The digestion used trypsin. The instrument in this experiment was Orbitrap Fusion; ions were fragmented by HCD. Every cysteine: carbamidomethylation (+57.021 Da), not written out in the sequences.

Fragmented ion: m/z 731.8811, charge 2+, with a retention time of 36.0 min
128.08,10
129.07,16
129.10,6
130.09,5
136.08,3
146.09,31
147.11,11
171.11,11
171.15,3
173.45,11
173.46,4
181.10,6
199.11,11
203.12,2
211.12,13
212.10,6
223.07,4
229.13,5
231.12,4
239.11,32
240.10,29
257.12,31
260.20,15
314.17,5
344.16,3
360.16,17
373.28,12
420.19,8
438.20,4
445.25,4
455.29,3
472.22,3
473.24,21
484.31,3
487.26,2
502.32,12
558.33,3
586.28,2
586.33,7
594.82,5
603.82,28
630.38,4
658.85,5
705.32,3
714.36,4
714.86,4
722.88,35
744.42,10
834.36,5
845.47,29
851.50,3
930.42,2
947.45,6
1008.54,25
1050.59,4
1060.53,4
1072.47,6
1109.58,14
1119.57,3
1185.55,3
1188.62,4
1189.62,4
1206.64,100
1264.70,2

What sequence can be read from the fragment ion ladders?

Charge 2+ and m/z 731.8811 put the neutral mass of the precursor at 1461.748 Da.

Reading the y ions from the C-terminus, with water plus a proton (19.018) as the start:
y1 147.11: +128.09 = K
y2 260.20: +113.09 = L/I
y3 373.28: +113.08 = L/I
y4 502.32: +129.04 = E
y5 630.38: +128.06 = Q
y6 744.42: +114.04 = N
y7 845.47: +101.05 = T
y8 1008.54: +163.07 = Y
y9 1109.58: +101.04 = T
y10 1206.64: +97.06 = P
Last y -> MH+ (whole peptide): 256.11 = a gap consistent with Q + Q

Reading, N- to C-terminus: <gap 256.11>PTYTNQELLK (unresolved stretches are given as masses). Mass does not tell L from I, so L stands for either.

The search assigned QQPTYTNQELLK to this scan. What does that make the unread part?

256.11 Da is QQ, whose residues add up to 256.117.
Total: 1461.746 Da calculated, 1461.748 Da from the precursor.

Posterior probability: 99%
Interpreted peaks: y1 at 147.11, y2 at 260.20, y3 at 373.28, y4 at 502.32, y5 at 630.38, y6 at 744.42, y7 at 845.47, y8 at 1008.54, y9 at 1109.58, y10 at 1206.64, y10^2 at 603.82, b2 at 257.12, y1-H2O at 129.10, y1-NH3 at 130.09, y4-H2O at 484.31, y10-H2O at 1188.62, y10-NH3 at 1189.62, y10-H2O^2 at 594.82, y11-H2O^2 at 658.85, b2-H2O at 239.11, b2-NH3 at 240.10, b4-NH3 at 438.20, b9-H2O at 1072.47, b10-H2O at 1185.55, a2 at 229.13, precursor-H2O^2 at 722.88, internal PT-CO at 171.11, internal PT-H2O at 181.10, internal PT at 199.11, internal PTYTNQ at 705.32, imm(Y) at 136.08